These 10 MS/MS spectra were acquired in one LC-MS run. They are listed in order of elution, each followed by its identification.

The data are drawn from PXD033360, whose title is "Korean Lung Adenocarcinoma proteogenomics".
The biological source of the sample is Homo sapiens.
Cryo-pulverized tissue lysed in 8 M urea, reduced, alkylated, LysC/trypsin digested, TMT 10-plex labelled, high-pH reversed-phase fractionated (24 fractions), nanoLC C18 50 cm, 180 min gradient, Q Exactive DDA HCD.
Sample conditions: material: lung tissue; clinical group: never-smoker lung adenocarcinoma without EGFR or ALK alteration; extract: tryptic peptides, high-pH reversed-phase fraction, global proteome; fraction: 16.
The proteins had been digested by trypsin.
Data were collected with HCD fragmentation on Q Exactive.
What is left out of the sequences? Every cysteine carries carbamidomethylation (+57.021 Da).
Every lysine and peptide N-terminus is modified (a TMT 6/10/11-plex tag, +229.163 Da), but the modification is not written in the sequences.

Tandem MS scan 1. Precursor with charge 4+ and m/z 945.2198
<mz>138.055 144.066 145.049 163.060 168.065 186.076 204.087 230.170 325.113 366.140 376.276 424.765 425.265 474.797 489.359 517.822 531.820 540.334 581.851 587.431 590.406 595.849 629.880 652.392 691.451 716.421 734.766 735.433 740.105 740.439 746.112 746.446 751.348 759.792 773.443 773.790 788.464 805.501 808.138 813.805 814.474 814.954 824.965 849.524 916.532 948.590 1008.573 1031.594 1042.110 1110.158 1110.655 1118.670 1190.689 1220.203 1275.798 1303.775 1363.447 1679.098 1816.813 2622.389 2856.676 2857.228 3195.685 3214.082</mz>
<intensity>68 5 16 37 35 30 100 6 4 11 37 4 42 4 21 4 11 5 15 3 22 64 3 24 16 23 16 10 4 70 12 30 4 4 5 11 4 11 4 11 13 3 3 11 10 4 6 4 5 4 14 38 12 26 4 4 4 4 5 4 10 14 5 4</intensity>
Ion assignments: 376.276 y1; 489.359 y2; 590.406 y3; 691.451 y4; 805.501 y5; 587.431 b1; 849.524 b3; 425.265 b3^2; 948.590 b4; 474.797 b4^2; 531.820 b5^2; 1190.689 b6; 595.849 b6^2; 1303.775 b7; 652.392 b7^2; 716.421 b8^2; 773.443 b9^2; 788.464 y5-17; 916.532 y6-17; 814.954 b10-18^2; 138.055 oxonium HexNAc fragment; 144.066 oxonium HexNAc fragment; 168.065 oxonium HexNAc-2H2O; 186.076 oxonium HexNAc-H2O; 204.087 oxonium HexNAc; 366.140 oxonium HexHexNAc; 746.112 Y0^3; 813.805 Y1^3; 1118.670 Y0^2; 1220.203 Y1^2; 230.170 intact tag; 746.446 Y0^3 M+1
Interpretation: KFDVNQLQN[Glycan:HexNAc2Hex7]TTIK selected as M+1
Confidence: 0.90
Residues whose order the peaks leave open: F2-D3

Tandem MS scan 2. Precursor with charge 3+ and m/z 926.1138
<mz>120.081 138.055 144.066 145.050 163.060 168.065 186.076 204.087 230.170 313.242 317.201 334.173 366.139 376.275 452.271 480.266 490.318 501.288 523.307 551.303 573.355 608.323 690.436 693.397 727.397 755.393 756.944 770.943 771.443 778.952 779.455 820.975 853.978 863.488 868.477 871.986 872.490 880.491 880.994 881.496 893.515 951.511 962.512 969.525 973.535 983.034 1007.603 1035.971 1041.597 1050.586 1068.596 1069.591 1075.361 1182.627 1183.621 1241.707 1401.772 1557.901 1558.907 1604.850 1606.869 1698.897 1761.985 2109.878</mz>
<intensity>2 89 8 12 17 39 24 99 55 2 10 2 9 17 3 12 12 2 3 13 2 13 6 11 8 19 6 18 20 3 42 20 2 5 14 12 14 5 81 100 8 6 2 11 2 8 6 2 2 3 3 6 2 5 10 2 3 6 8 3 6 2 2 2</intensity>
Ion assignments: 376.275 y1; 490.318 y2; 690.436 y4; 1007.603 y7; 1241.707 y9; 317.201 b1; 480.266 b2; 551.303 b3; 608.323 b4; 755.393 b5; 868.477 b6; 969.525 b7; 1068.596 b8; 1182.627 b9; 951.511 b7-18; 1050.586 b8-18; 452.271 a2; 523.307 a3; 727.397 a5; 138.055 oxonium HexNAc fragment; 144.066 oxonium HexNAc fragment; 168.065 oxonium HexNAc-2H2O; 186.076 oxonium HexNAc-H2O; 204.087 oxonium HexNAc; 366.139 oxonium HexHexNAc; 779.455 Y0^2; 880.994 Y1^2; 1557.901 Y0; 120.081 Imm-F; 230.170 intact tag; 881.496 Y1^2 M+1; 1069.591 b8 M+1; 1183.621 b9 M+1; 1558.907 Y0 M+1
Interpretation: SYAGFLTVN[Glycan:HexNAc2Hex5]K selected as M+2
Confidence: 0.90
Residues whose order the peaks leave open: none

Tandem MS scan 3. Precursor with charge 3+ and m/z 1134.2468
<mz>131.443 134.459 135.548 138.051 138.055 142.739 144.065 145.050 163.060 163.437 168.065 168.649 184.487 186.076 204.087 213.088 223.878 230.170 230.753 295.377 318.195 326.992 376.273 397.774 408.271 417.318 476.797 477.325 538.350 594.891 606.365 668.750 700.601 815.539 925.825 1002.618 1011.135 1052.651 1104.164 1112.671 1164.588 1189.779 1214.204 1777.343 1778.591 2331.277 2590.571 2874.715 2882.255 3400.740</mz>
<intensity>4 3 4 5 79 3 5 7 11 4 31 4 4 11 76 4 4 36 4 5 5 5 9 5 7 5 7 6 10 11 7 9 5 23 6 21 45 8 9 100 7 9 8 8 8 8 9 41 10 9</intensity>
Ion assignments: 376.273 y1; 477.325 y2; 606.365 y3; 815.539 b3; 408.271 b3^2; 538.350 b5^2; 594.891 b6^2; 138.055 oxonium HexNAc fragment; 144.065 oxonium HexNAc fragment; 168.065 oxonium HexNAc-2H2O; 186.076 oxonium HexNAc-H2O; 204.087 oxonium HexNAc; 1011.135 Y0^2; 1112.671 Y1^2; 1214.204 Y2^2; 230.170 intact tag
Interpretation: KLDFIILN[Glycan:HexNAc2Hex6]ETK selected as M+1
Confidence: 0.90
Residues whose order the peaks leave open: K1-D3, F4-I5, L7-N8

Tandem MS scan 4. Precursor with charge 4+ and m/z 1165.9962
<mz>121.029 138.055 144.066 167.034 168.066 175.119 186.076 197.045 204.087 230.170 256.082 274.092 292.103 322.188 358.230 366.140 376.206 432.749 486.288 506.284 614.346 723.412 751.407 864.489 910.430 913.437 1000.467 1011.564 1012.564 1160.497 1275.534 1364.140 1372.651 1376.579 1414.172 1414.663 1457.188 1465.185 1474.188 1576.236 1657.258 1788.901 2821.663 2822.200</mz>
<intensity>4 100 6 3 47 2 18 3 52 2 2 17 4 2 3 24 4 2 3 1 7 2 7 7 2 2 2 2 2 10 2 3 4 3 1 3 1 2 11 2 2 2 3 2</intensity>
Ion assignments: 175.119 y1; 322.188 y2; 913.437 y7; 1000.467 y8; 1160.497 y9; 1275.534 y10; 1376.579 y11; 358.230 b1; 486.288 b2; 614.346 b3; 751.407 b4; 376.206 b4^2; 864.489 b5; 432.749 b5^2; 1011.564 b6; 506.284 b6^2; 723.412 a4; 138.055 oxonium HexNAc fragment; 144.066 oxonium HexNAc fragment; 168.066 oxonium HexNAc-2H2O; 186.076 oxonium HexNAc-H2O; 204.087 oxonium HexNAc; 366.140 oxonium HexHexNAc; 1372.651 Y0^2; 1474.188 Y1^2; 230.170 intact tag; 1012.564 b6 M+1
Interpretation: QQQHLFGSNVTDCSGNFCLFR with an N-glycan of about 1915 Da, composition not settled, taking the precursor as the M+2 isotope peak
Confidence: 0.90

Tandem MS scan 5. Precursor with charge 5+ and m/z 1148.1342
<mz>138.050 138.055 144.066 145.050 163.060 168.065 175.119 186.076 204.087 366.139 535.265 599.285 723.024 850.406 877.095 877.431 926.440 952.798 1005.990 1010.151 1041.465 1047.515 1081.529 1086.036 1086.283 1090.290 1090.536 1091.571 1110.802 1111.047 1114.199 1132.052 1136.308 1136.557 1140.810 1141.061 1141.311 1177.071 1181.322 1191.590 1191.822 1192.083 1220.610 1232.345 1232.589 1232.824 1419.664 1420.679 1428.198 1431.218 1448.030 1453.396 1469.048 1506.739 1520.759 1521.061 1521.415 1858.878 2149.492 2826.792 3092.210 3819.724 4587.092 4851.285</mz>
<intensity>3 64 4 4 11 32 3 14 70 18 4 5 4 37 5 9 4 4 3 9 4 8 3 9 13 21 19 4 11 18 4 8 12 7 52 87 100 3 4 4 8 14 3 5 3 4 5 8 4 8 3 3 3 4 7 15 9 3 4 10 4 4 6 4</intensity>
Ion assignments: 175.119 y1; 535.265 y4; 926.440 y7; 1041.465 y8; 599.285 y9^2; 850.406 y13^2; 1005.990 y16^2; 723.024 y17^3; 877.095 y21^3; 1428.198 y23^2; 1047.515 y26^3; 1090.536 y27^3; 1114.199 y28^3; 1419.664 y23-17^2; 138.055 oxonium HexNAc fragment; 144.066 oxonium HexNAc fragment; 168.065 oxonium HexNAc-2H2O; 186.076 oxonium HexNAc-H2O; 204.087 oxonium HexNAc; 366.139 oxonium HexHexNAc; 1140.810 Y1^4; 1191.590 Y2^4; 1520.759 Y1^3; 877.431 y21^3 M+1; 1141.061 Y1^4 M+1; 1141.311 Y1^4 M+2
Interpretation: TLTN[Glycan:HexNAc2Hex6]QTEAELATPEGIYERPVDYLPERDVYESLCR selected as M+1
Confidence: 0.90
Residues whose order the peaks leave open: T1-E7, L10-T12, P13-E14, G15-E18, P20-D22, Y23-E26, V29-E31, S32-C34

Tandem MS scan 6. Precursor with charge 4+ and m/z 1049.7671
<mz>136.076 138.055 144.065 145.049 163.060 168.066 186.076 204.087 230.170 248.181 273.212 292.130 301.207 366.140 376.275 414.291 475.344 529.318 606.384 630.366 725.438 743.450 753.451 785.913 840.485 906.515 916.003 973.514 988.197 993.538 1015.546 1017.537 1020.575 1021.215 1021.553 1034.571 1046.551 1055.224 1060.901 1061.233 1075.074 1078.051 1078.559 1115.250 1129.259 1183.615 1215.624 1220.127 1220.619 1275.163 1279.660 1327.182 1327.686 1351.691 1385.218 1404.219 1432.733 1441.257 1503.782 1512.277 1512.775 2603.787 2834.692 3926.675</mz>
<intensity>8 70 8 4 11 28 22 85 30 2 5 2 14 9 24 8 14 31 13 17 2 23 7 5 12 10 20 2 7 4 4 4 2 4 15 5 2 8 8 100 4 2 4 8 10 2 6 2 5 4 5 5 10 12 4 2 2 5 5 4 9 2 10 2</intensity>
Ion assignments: 376.275 y1; 475.344 y2; 606.384 y3; 753.451 y4; 840.485 y5; 301.207 b1; 414.291 b2; 529.318 b3; 630.366 b4; 743.450 b5; 906.515 b6; 1034.571 b7; 1351.691 b10; 725.438 b5-18; 1017.537 b7-17; 273.212 a1; 138.055 oxonium HexNAc fragment; 144.065 oxonium HexNAc fragment; 168.066 oxonium HexNAc-2H2O; 186.076 oxonium HexNAc-H2O; 204.087 oxonium HexNAc; 366.140 oxonium HexHexNAc; 993.538 Y0^3; 1061.233 Y1^3; 292.130 internal-YQ; 136.076 Imm-Y; 230.170 intact tag
Interpretation: AIDTIYQTTDFSGIRN[Glycan:HexNAc2Hex5]ISFMVK selected as M+1
Confidence: 0.90
Residues whose order the peaks leave open: T8-D10, F11-I17

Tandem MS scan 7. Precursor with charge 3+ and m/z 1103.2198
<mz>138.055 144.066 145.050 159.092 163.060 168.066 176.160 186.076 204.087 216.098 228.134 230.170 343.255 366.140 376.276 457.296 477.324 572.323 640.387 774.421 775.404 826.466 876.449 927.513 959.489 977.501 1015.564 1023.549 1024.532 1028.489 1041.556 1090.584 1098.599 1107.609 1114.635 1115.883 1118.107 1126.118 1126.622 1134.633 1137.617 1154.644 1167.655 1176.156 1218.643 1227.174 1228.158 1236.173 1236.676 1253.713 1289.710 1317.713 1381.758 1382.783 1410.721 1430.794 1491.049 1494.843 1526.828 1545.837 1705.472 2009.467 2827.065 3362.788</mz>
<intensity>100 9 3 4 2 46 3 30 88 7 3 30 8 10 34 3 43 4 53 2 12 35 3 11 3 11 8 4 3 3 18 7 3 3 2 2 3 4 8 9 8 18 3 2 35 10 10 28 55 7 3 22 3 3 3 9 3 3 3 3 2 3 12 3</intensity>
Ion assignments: 376.276 y1; 477.324 y2; 640.387 y3; 826.466 y4; 927.513 y5; 1041.556 y6; 1154.644 y7; 1253.713 y8; 1381.758 y9; 1494.843 y10; 343.255 b1; 457.296 b2; 572.323 b3; 774.421 b5; 1015.564 b7; 1114.635 b8; 1023.549 y6-18; 1024.532 y6-17; 1137.617 y7-17; 1236.676 y8-17; 138.055 oxonium HexNAc fragment; 144.066 oxonium HexNAc fragment; 168.066 oxonium HexNAc-2H2O; 186.076 oxonium HexNAc-H2O; 204.087 oxonium HexNAc; 366.140 oxonium HexHexNAc; 1134.633 Y0^2; 1236.173 Y1^2; 216.098 internal-NT; 228.134 internal-QV; 159.092 Imm-W; 230.170 intact tag
Interpretation: LNDTTLQVLNTWYTK carrying about 1038 Da of N-glycan of unsettled composition, taking the precursor as the M+1 isotope peak
Confidence: 0.90

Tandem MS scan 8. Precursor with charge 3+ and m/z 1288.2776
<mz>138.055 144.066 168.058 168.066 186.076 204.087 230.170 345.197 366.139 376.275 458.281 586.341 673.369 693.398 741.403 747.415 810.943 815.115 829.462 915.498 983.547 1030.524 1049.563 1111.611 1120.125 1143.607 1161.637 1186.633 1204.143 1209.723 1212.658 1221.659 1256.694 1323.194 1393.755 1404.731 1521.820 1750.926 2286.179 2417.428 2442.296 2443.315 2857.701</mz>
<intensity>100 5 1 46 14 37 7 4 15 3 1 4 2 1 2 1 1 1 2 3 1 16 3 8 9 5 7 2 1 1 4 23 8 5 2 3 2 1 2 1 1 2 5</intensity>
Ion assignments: 376.275 y1; 983.547 y6; 1209.723 y8; 345.197 b1; 458.281 b2; 586.341 b3; 673.369 b4; 915.498 b6; 1030.524 b7; 1143.607 b8; 1256.694 b9; 1393.755 b10; 1521.820 b11; 810.943 b12^2; 829.462 y5-17; 138.055 oxonium HexNAc fragment; 144.066 oxonium HexNAc fragment; 168.066 oxonium HexNAc-2H2O; 186.076 oxonium HexNAc-H2O; 204.087 oxonium HexNAc; 366.139 oxonium HexHexNAc; 1120.125 Y0^2; 1221.659 Y1^2; 1323.194 Y2^2; 2442.296 Y1; 230.170 intact tag; 2443.315 Y1 M+1
Interpretation: DLQSLEDILHQVEN[Glycan:HexNAc4Hex5]K selected as M+1
Confidence: 0.90
Residues whose order the peaks leave open: L5-E6, E13-N14

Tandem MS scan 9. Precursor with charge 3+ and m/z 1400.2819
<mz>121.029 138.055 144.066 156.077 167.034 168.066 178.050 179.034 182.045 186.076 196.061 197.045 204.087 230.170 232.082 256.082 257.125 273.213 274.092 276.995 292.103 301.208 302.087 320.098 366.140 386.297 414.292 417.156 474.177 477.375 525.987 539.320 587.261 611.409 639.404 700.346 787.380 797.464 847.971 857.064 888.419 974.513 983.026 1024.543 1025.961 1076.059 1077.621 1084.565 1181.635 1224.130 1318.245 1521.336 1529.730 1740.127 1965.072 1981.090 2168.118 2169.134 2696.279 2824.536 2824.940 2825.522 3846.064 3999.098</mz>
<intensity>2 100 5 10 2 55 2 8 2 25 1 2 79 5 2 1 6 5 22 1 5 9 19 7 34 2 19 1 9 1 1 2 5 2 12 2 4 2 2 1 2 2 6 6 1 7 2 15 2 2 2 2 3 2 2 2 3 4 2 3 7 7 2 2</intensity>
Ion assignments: 156.077 y1; 257.125 y2; 417.156 y3; 474.177 y4; 587.261 y5; 700.346 y6; 787.380 y7; 888.419 y8; 301.208 b1; 414.292 b2; 639.404 b4; 1077.621 b8; 273.213 a1; 386.297 a2; 611.409 a4; 138.055 oxonium HexNAc fragment; 144.066 oxonium HexNAc fragment; 168.066 oxonium HexNAc-2H2O; 186.076 oxonium HexNAc-H2O; 204.087 oxonium HexNAc; 366.140 oxonium HexHexNAc; 983.026 Y0^2; 1084.565 Y1^2; 2168.118 Y1; 230.170 intact tag; 2169.134 Y1 M+1
Interpretation: ALPQPQNVTSLLGCTH with an N-glycan of about 2232 Da, composition not settled, taking the precursor as the M+2 isotope peak
Confidence: 0.90

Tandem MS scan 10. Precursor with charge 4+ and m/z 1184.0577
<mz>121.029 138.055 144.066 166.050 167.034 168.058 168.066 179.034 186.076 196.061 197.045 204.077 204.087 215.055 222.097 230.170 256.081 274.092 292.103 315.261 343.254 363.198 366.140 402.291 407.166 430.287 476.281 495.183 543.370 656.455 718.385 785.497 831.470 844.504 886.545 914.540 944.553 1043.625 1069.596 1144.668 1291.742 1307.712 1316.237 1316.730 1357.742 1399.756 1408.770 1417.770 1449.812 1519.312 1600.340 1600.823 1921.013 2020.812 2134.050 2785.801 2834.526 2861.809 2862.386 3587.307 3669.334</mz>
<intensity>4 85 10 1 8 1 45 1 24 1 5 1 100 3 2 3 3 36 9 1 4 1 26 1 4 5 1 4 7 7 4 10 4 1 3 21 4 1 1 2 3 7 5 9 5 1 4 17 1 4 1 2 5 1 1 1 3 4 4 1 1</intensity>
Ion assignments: 363.198 y3; 476.281 y4; 718.385 y6; 831.470 y7; 944.553 y8; 1043.625 y9; 1144.668 y10; 1291.742 y11; 1449.812 y13; 343.254 b1; 430.287 b2; 543.370 b3; 656.455 b4; 785.497 b5; 914.540 b6; 315.261 a1; 402.291 a2; 886.545 a6; 138.055 oxonium HexNAc fragment; 144.066 oxonium HexNAc fragment; 168.066 oxonium HexNAc-2H2O; 186.076 oxonium HexNAc-H2O; 204.087 oxonium HexNAc; 366.140 oxonium HexHexNAc; 1316.237 Y0^2; 1417.770 Y1^2; 1519.312 Y2^2; 1600.340 Y3^2; 2834.526 Y1; 230.170 intact tag; 1316.730 Y0^2 M+1
Interpretation: LSLLEEPGNGTFTVILNQLTSR plus an N-glycan near 2102 Da; its composition is open
Confidence: 0.90